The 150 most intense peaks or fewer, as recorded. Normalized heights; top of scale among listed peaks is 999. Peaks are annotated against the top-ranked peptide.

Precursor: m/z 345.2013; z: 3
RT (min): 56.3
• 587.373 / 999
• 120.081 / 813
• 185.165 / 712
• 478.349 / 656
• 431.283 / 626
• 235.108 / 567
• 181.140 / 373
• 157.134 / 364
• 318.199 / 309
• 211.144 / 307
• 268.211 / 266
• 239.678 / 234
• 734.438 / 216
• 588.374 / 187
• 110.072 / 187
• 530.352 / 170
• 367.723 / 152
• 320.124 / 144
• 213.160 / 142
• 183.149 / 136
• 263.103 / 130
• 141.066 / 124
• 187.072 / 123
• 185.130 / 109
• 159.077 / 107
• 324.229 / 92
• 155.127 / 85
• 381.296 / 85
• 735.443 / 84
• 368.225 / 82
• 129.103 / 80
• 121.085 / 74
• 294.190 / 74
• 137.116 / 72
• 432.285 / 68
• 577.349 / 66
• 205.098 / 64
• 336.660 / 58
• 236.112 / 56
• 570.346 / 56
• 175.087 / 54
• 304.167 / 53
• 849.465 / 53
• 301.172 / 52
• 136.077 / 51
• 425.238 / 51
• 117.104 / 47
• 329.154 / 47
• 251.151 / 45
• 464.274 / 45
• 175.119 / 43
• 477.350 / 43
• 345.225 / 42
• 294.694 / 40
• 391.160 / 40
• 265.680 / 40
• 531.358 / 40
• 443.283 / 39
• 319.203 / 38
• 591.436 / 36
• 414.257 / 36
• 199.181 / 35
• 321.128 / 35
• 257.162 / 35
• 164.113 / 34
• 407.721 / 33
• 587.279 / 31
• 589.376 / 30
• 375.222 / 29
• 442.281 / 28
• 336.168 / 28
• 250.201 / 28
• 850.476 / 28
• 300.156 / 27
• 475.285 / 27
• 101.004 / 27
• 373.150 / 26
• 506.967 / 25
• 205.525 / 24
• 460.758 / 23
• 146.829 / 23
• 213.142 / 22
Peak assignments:
587.373,y5
120.081,immonium F
185.165,int. VL-CO
431.283,y3
235.108,int. DF-CO
181.140,y1
157.134,a2
318.199,y2
734.438,y6
588.374,y5 13C
110.072,immonium H
530.352,y4
367.723,y6^2
320.124,int. DFG
213.160,int. VL
263.103,int. DF
187.072,int. AD
185.130,b2
159.077,int. AD-CO
735.443,y6 13C
368.225,y6^2 13C
121.085,immonium F 13C
294.190,y5^2
432.285,y3 13C
205.098,int. FG
236.112,int. DF-CO 13C
570.346,y5-NH3
304.167,int. FGV
849.465,y7
301.172,y2-NH3
425.238,y7^2
251.151,int. LH
294.694,y5^2 13C
391.160,int. ADFG
265.680,y4^2
531.358,y4 13C
319.203,y2 13C
414.257,y3-NH3
321.128,int. DFG 13C
164.113,y1-NH3
589.376,y5 13C2
300.156,b3
460.758,y8^2
Candidates: {"LADFGVLHR[Label:13C(6)]": "very high"}
Calculated monoisotopic mass: 1032.5812 Da
Explained intensity: 71%
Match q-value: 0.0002
Protein: Threonine--tRNA ligase 1, cytoplasmic (TARS1, P26639)
Precursor neutral mass: 1032.582 Da
Order not shown by the fragments: none

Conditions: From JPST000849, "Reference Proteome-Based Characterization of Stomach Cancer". The sample under study is from Homo sapiens. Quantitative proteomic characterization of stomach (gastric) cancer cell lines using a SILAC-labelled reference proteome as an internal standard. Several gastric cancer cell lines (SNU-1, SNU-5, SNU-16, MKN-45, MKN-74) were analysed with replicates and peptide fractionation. Experimental condition: strain: SNU-1; material: cells; health: stomach cancer; fraction: fraction 7. Proteolysis: trypsin. Instrument: Q Exactive (fragmentation by HCD).